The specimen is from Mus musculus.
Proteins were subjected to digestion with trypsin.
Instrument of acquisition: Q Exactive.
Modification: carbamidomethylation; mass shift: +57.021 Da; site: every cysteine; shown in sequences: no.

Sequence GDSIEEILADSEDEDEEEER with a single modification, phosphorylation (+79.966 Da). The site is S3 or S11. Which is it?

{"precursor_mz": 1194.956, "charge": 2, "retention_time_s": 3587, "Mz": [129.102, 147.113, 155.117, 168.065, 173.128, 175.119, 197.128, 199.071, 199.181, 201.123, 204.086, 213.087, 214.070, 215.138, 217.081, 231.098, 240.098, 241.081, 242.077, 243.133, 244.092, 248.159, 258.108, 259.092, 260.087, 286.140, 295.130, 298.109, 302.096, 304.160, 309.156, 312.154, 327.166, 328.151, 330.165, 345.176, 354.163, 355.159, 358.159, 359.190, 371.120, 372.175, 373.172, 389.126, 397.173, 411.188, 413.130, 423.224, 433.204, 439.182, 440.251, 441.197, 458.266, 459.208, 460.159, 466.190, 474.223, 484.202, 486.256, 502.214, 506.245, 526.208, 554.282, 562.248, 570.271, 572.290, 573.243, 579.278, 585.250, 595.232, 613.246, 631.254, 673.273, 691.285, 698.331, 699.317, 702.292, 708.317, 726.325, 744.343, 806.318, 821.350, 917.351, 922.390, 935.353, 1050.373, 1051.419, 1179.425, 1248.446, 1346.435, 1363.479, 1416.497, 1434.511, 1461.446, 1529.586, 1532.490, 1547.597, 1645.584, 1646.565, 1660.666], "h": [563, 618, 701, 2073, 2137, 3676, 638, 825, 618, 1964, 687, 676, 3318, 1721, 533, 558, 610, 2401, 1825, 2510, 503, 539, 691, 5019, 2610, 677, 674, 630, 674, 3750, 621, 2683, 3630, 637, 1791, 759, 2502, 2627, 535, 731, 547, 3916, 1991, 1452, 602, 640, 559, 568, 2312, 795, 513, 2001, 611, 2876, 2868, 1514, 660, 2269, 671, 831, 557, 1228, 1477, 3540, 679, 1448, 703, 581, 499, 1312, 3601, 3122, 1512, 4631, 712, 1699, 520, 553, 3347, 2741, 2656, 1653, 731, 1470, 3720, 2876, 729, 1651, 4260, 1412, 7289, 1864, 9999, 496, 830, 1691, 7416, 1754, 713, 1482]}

The peptide is GDSIEEILADS[Phospho]EDEDEEEER; the site is S11. Ion evidence (b3 at 260.087, b6 at 631.254 and b7 at 744.343) fits S11, not S3.

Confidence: almost certain
Fragment ions: internal SI-CO = 173.13, y1 = 175.12, internal SI = 201.12, internal IE-CO = 215.14, internal EE-CO = 231.10, internal EE-H2O = 241.08, b3-H2O = 242.08, internal IE = 243.13, internal EE = 259.09, b3 = 260.09, y2 = 304.16, internal SIE-H2O = 312.15, internal SIE = 330.17, a4 = 345.18, internal IEE-H2O = 354.16, b4-H2O = 355.16, internal IEE = 372.18, b4 = 373.17, y3 = 433.20, internal SIEE = 459.21, b5-H2O = 484.20, b5 = 502.21, y4 = 562.25, b6-H2O = 613.25, b6 = 631.25, y5-H2O = 673.27, y5 = 691.29, b7-H2O = 726.33, b7 = 744.34, y6 = 806.32, y7-H2O = 917.35, y7 = 935.35, y8 = 1050.37, y9 = 1179.43, y10-H3PO4 = 1248.45, y10 = 1346.44, y11-H3PO4 = 1363.48, y12-H3PO4 = 1434.51, y11 = 1461.45, y12 = 1532.49, y13-H3PO4 = 1547.60, y13 = 1645.58, y14-H3PO4 = 1660.67